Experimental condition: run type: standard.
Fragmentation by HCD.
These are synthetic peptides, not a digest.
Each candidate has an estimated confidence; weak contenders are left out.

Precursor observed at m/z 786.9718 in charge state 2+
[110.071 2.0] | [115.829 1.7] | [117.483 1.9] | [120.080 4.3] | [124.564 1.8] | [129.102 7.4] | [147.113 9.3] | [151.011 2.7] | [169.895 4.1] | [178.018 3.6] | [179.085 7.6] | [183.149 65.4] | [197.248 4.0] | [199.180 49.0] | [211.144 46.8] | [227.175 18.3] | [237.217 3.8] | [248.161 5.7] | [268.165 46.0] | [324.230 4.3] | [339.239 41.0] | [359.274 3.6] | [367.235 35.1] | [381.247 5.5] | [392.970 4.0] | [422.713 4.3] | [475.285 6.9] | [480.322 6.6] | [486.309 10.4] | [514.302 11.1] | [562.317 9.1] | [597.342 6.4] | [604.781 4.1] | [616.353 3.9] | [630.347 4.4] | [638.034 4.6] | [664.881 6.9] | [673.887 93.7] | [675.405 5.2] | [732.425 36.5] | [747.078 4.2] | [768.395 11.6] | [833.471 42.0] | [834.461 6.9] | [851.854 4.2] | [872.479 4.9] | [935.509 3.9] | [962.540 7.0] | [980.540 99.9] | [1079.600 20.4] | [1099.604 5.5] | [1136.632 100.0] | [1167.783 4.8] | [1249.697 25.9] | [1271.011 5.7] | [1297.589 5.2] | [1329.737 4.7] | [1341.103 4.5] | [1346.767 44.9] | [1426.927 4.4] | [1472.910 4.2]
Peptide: LIPLGVFTGLSNLTK (confidence 99%)
Modified residues: none | Precursor mass error: +0.2 ppm | Matched intensity: 78% | Backbone bonds with an ion: 12 of 14 | Order not shown by the fragments: N12-L13
Assignments:
- 147.113: y1
- 248.161: y2
- 475.285: y4
- 562.317: y5
- 675.405: y6
- 732.425: y7
- 833.471: y8
- 980.540: y9
- 1079.600: y10
- 1136.632: y11
- 1346.767: y13
- 673.887: y13 2+
- 227.175: b2
- 324.230: b3
- 129.102: y1-H2O
- 962.540: y9-H2O
- 616.353: y12-H2O 2+
- 1329.737: y13-NH3
- 664.881: y13-H2O 2+
- 199.180: a2
- 183.149: IP-CO internal
- 211.144: IP internal
- 268.165: PLG internal
- 367.235: PLGV internal
- 381.247: IPLG internal
- 514.302: PLGVF internal
- 120.080: immonium F